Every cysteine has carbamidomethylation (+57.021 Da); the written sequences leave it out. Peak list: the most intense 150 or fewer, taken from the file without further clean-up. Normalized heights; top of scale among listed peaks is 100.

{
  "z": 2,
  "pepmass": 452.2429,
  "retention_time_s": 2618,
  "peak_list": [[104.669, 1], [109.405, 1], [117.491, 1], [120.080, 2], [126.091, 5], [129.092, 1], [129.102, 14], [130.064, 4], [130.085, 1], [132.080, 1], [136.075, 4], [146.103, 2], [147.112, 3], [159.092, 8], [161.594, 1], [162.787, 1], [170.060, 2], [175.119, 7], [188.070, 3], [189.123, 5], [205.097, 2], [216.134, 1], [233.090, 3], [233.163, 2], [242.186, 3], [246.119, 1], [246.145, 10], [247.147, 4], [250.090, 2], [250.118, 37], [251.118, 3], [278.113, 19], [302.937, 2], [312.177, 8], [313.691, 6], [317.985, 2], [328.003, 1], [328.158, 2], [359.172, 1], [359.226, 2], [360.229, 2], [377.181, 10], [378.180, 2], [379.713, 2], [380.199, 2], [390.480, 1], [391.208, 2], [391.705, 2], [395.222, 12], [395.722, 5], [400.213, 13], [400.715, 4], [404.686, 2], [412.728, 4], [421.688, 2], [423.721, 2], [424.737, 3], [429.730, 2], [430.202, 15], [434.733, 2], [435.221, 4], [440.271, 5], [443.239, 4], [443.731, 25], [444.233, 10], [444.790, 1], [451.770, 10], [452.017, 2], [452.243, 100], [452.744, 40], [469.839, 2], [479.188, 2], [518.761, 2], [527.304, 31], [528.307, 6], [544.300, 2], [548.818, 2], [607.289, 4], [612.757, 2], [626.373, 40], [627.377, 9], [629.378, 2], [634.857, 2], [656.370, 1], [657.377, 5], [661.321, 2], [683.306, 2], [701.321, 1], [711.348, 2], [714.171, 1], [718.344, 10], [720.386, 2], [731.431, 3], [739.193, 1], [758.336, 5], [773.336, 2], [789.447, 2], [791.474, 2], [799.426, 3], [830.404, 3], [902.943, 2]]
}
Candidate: NYVSKHR
Reliability: 99%
Chemical formula: C39H62N14O11
Theoretical neutral mass: 902.4722 Da
Share of listed intensity explained: 62%
Measured neutral mass: 902.471 Da
Peak identities: immonium Y = 136.075; y1 = 175.119; SK internal = 216.134; a2 = 250.118; b2 = 278.113; y2 = 312.177; y5++ = 313.691; b3-H2O = 359.172; b3 = 377.181; y6++ = 395.222; y6++ 13C = 395.722; y3 = 440.271; precursor-H2O++ = 443.239; precursor-NH3++ = 443.731; precursor-NH3++ 13C = 444.233; precursor++ = 452.243; precursor++ 13C = 452.744; y4 = 527.304; y4 13C = 528.307; y5 = 626.373; y5 13C = 627.377

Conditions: Sample details: run type: standard. Fragmentation was carried out by HCD. These are synthetic peptides, not a digest.